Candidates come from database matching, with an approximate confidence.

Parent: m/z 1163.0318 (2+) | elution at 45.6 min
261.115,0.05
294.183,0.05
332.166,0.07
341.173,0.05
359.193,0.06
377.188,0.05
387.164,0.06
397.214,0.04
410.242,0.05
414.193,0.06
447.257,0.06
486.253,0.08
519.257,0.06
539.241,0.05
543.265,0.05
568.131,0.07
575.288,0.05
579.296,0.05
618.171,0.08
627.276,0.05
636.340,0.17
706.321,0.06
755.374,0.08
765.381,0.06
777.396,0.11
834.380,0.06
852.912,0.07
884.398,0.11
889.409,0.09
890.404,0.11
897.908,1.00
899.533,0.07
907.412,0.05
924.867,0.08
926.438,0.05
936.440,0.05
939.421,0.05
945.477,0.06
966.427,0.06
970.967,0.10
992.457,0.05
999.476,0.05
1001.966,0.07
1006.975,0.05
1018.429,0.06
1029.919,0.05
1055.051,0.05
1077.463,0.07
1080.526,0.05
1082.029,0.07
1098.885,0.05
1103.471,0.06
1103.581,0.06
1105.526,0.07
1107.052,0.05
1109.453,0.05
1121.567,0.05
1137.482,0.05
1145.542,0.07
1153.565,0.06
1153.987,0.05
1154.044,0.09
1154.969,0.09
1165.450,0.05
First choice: MPSAVGYQPTLATEMGQMQER [90%]
Mods: none
Theoretical neutral mass: 2324.0599 Da
Precursor error: -4.7 ppm
Matched intensity: 7%
Cleavages seen: 5 of 20
From protein: ATP synthase subunit beta (atpD, A0A076J3L9)
Residues: 305-325
Species: Phocaeicola dorei
Precursor neutral mass: 2324.049 Da
Order not fixed by the main ion series: M1-A4, V5-G6, P9-A12, T13-R21
Fragment assignments: 387.164: b4, 543.265: b6, 706.321: b7, 834.380: b8, 1109.453: y9, 1154.044: parent-H2O 2+

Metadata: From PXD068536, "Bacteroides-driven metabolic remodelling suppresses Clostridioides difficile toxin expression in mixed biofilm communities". This sample is of Phocaeicola dorei CL02T00C15 origin. The proteins were cleaved with trypsin. MS/MS acquired on timsTOF Pro.